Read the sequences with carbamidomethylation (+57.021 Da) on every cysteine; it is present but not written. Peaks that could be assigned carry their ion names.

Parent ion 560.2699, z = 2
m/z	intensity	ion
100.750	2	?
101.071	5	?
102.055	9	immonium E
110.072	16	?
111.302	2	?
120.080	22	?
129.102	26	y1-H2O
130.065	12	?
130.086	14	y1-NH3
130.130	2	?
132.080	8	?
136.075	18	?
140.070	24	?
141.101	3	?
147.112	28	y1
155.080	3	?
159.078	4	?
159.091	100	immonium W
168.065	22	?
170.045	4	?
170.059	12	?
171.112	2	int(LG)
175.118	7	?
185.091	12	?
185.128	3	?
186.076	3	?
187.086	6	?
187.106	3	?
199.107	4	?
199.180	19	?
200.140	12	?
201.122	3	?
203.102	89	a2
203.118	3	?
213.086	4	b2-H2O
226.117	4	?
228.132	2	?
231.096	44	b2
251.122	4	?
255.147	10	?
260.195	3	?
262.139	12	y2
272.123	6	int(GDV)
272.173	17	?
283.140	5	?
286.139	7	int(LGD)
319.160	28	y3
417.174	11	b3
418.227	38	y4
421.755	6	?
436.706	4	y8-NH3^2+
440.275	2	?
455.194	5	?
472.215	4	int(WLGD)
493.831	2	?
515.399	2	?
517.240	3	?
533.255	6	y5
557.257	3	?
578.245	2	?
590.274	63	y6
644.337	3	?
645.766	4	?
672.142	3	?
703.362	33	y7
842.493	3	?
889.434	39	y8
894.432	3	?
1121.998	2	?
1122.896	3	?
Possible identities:
#1 TEWLGDVGDK (near certain)
Elemental formula: C49H74N12O18; Precursor mass error: +0.8 ppm; Cleavages seen: 8 of 9; Observed mass: 1118.525 Da

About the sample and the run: Peptides were generated by digestion with trypsin. Instrument of acquisition: Q Exactive. Peaks come from MaxQuant's processed lists, in which most multiply charged fragments are given as 1+.